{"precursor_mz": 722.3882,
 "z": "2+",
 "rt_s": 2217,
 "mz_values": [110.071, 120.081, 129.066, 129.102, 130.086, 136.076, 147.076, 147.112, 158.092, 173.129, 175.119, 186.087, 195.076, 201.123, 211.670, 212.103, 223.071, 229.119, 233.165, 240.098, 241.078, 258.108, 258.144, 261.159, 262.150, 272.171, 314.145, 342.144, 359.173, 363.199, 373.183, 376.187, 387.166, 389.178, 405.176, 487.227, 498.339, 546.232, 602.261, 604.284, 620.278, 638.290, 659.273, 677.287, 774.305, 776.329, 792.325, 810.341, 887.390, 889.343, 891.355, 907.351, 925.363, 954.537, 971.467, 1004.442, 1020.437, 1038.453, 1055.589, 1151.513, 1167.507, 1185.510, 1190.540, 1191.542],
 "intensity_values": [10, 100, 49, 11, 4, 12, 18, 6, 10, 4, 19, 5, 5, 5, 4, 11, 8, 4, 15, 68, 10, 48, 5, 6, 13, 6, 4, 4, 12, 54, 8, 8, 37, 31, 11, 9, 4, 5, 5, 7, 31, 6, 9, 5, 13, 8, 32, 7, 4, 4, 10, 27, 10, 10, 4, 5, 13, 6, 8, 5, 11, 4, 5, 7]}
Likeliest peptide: IGSMTGAEQALLPR
Chance of being right: 90%
Also possible: none
Mods: none | Precursor error: +4.6 ppm | Intensity explained: 7% | Cleavages seen: 6 of 13 | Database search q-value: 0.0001 | Measured neutral mass: 1442.762 Da | Residues the ladder does not order: I1-S3, G6-A10
Fragment annotation:
158.092	y1-NH3
175.119	y1
258.144	b3
272.171	y2
498.339	y4
954.537	y9
1055.589	y10

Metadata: This one is from Homo sapiens. Experimental condition: extract: 3-10 kDa ultrafiltration fraction. The enzyme used for digestion was trypsin. Instrument used: Orbitrap Fusion Lumos. Fragmentation used: HCD.